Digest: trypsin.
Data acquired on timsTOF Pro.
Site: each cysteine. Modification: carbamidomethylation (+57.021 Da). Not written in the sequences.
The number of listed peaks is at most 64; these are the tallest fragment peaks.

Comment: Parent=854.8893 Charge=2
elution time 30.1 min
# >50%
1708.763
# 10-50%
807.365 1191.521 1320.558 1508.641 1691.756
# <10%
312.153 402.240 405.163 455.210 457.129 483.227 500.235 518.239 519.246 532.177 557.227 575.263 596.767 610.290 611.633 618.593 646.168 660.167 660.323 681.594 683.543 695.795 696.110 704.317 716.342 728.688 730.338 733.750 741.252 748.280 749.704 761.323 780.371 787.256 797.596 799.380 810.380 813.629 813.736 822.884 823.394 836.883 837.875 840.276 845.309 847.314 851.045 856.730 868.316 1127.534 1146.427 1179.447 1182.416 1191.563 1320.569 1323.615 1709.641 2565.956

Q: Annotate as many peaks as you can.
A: 402.240 = y3 +NLR, 660.323 = y5 +EE, 807.365 = y6 +M(+15.99), 1191.521 = y10, 1320.569 = y11 +E, 704.317 = y12^2+ +S, 1508.641 = y13 +T, 518.239 = b5, 575.263 = b6 +G, 695.795 = y12-17^2+, 500.235 = b5-18, 822.884 = prec-64^2+, 1708.763 = prec

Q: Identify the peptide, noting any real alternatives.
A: ISTSEGPTEM(+15.99)EENLR [99%]

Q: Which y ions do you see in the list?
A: y3, y5, y6, y10, y11, y12 and y13.

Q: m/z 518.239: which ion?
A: m/z 518.239 is due to b5, that is, the first 5 residues (ISTSE), charge 1+.

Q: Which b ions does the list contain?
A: b5 and b6.